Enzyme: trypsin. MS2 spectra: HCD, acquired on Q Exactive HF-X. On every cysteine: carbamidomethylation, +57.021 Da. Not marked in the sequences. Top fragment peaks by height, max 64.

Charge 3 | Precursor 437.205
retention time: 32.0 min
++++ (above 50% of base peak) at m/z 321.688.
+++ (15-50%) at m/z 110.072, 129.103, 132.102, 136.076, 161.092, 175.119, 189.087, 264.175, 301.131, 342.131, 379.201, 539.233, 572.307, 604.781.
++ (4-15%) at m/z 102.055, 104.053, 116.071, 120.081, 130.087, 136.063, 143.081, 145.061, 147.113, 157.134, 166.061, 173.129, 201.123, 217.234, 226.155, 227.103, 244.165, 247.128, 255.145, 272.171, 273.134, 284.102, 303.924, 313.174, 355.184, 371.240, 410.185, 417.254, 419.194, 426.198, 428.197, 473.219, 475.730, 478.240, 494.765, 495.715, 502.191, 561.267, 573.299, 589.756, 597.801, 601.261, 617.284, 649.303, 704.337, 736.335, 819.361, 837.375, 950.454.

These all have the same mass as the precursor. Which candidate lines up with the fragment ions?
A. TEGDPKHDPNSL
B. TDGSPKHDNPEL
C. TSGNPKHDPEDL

Pick C, TSGNPKHDPEDL. Count of matched b and y ions: 3 for A, 3 for B and 11 for C.

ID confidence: high
Fragment annotation:
132.102	y1
161.092	a2
110.072	imm. H
189.087	b2
342.131	int. DPE
604.781	y11(2+)
473.219	y4
247.128	y2
410.185	b8-H2O(2+)
819.361	b8-H2O
419.194	b8(2+)
589.756	b11(2+)
102.055	imm. E
475.730	y8(2+)
704.337	b7-H2O
561.267	y10(2+)
837.375	b8
478.240	int. PKHD
950.454	y8